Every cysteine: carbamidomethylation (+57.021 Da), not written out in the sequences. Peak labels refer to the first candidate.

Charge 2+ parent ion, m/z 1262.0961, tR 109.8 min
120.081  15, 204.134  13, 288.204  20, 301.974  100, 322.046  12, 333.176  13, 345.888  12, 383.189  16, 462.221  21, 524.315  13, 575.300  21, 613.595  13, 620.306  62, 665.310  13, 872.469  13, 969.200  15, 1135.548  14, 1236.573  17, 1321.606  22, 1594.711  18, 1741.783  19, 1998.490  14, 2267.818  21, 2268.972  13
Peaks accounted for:
204.134,y2
333.176,y3
462.221,y4
575.300,y5
1135.548,y10
1236.573,y11
1594.711,y15
1741.783,y16
120.081,imm(F)
Ranked matches:
1. DVNGPISVFDGSVTGM[Oxidation]NLELEEGK 90%
Modifications: oxidation on M16 | Formula: C107H171N27O41S | Calculated monoisotopic mass: 2522.1846 Da | Explained intensity: 30% | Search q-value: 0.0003 | Stretches of unproven order: D1-V8, D10-V13, G15-E19, G23-K24

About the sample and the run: The sample was sourced from Arabidopsis thaliana. Conditions of this sample: strain: Columbia-0; genotype: wild type. Proteins were proteolysed with trypsin. Data were collected with HCD fragmentation on Q Exactive HF.